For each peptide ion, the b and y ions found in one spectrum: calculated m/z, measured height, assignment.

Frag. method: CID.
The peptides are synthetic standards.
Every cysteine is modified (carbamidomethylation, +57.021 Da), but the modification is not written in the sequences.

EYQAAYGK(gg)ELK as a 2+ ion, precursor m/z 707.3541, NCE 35
260.20 (6) (y2)
293.11 (3) (b2)
389.24 (9) (y3)
421.17 (10) (b3)
426.23 (2) (y6 2+)
492.21 (9) (b4)
561.30 (22) (y9 2+)
563.25 (21) (b5)
631.38 (14) (y4)
642.83 (8) (y10 2+)
688.40 (100) (y5)
726.31 (12) (b6)
783.33 (4) (b7)
851.46 (96) (y6)
922.50 (58) (y7)
993.54 (59) (y8)
1025.47 (5) (b8)
1121.59 (10) (y9)
1154.51 (7) (b9)
1267.60 (9) (b10)

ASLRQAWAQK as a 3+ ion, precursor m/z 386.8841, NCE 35
147.11 (3) (y1)
159.08 (17) (b2)
214.63 (2) (b4 2+)
266.65 (7) (y4 2+)
275.17 (2) (y2)
278.66 (4) (b5 2+)
302.17 (3) (y5 2+)
314.18 (19) (b6 2+)
346.21 (25) (y3)
366.20 (6) (y6 2+)
407.22 (21) (b7 2+)
428.26 (2) (b4)
442.74 (4) (b8 2+)
444.25 (22) (y7 2+)
500.79 (100) (y8 2+)
506.77 (3) (b9 2+)
532.29 (33) (y4)
544.30 (60) (y9 2+)
556.32 (4) (b5)
603.32 (6) (y5)
627.36 (8) (b6)

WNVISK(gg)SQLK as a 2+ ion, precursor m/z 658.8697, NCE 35
260.20 (5) (y2)
301.13 (58) (b2)
359.22 (4) (y5 2+)
388.26 (6) (y3)
400.20 (57) (b3)
402.73 (5) (y6 2+)
459.27 (9) (y7 2+)
465.25 (5) (b7 2+)
475.29 (31) (y4)
508.81 (14) (y8 2+)
513.28 (22) (b4)
529.27 (73) (b8 2+)
565.83 (6) (y9 2+)
585.82 (14) (b9 2+)
600.31 (7) (b5)
717.43 (23) (y5)
804.46 (100) (y6)
842.45 (12) (b6)
917.54 (92) (y7)
929.48 (8) (b7)
1016.61 (50) (y8)
1057.54 (8) (b8)
1130.65 (5) (y9)
1170.63 (17) (b9)

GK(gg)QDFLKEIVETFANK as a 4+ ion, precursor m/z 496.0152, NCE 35
147.11 (1) (y1)
166.60 (1) (y3 2+)
214.62 (3) (b3 2+)
240.13 (3) (y4 2+)
261.16 (9) (y2)
272.13 (3) (b4 2+)
290.66 (10) (y5 2+)
300.17 (7) (b2)
311.17 (2) (b7 3+)
332.19 (37) (y3)
345.66 (4) (b5 2+)
354.19 (1) (b8 3+)
355.18 (17) (y6 2+)
391.88 (4) (b9 3+)
393.55 (8) (y10 3+)
402.21 (9) (b6 2+)
404.71 (4) (y7 2+)
424.90 (24) (b10 3+)
428.23 (7) (b3)
431.25 (9) (y11 3+)
461.26 (11) (y8 2+)
466.25 (8) (b7 2+)
467.92 (85) (b11 3+)
479.26 (35) (y4)
480.27 (14) (y12 3+)
518.61 (6) (y13 3+)
525.78 (2) (y9 2+)
530.77 (13) (b8 2+)
543.25 (12) (b4)
550.62 (8) (b13 3+)
561.30 (5) (y14 3+)
574.30 (9) (b14 3+)
580.31 (23) (y5)
587.32 (100) (b9 2+)
589.82 (4) (y10 2+)
612.32 (12) (b15 3+)
636.85 (39) (b10 2+)
642.01 (4) (y15 3+)
690.32 (4) (b5)
701.37 (40) (b11 2+)
709.35 (14) (y6)
751.90 (16) (b12 2+)
803.40 (3) (b6)
825.43 (4) (b13 2+)
860.95 (3) (b14 2+)
1050.55 (2) (y9)

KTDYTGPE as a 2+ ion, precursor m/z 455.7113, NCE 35
230.15 (9) (b2)
245.11 (76) (y2)
302.13 (66) (y3)
345.18 (17) (b3)
382.18 (24) (b7 2+)
403.18 (57) (y4)
508.24 (57) (b4)
566.25 (14) (y5)
609.29 (74) (b5)
666.31 (100) (b6)
681.27 (21) (y6)
782.32 (1) (y7)

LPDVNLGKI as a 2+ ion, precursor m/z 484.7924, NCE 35
211.14 (4) (b2)
260.20 (2) (y2)
317.22 (4) (y3)
326.17 (3) (b3)
419.25 (31) (b8 2+)
425.24 (3) (b4)
428.25 (100) (y8 2+)
430.30 (2) (y4)
539.28 (3) (b5)
544.35 (5) (y5)
643.41 (3) (y6)
652.37 (13) (b6)
709.39 (7) (b7)
758.44 (15) (y7)
837.48 (11) (b8)
855.49 (10) (y8)

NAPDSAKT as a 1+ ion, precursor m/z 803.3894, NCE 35
248.16 (3) (y2)
283.14 (2) (b3)
398.17 (2) (b4)
406.23 (18) (y4)
485.20 (6) (b5)
521.26 (32) (y5)
556.24 (31) (b6)
618.31 (100) (y6)
684.33 (32) (b7)
689.35 (16) (y7)

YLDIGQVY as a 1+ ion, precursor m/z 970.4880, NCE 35
392.18 (5) (b3)
409.21 (1) (y3)
466.23 (1) (y4)
505.27 (2) (b4)
562.29 (3) (b5)
579.31 (4) (y5)
690.35 (23) (b6)
694.34 (3) (y6)
789.41 (100) (b7)

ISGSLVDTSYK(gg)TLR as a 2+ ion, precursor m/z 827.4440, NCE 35
288.20 (2) (y2)
345.18 (5) (b4)
389.25 (12) (y3)
458.26 (6) (b5)
549.28 (1) (y8 2+)
557.33 (9) (b6)
598.82 (2) (y9 2+)
631.39 (18) (y4)
655.36 (6) (y10 2+)
672.36 (9) (b7)
698.88 (5) (y11 2+)
727.39 (23) (y12 2+)
770.90 (35) (y13 2+)
773.40 (4) (b8)
794.45 (20) (y5)
860.44 (3) (b9)
881.48 (30) (y6)
982.53 (36) (y7)
1023.50 (2) (b10)
1097.56 (100) (y8)
1196.63 (53) (y9)
1265.64 (10) (b11)
1309.71 (7) (y10)
1366.68 (3) (b12)
1396.74 (1) (y11)
1453.76 (1) (y12)
1479.77 (5) (b13)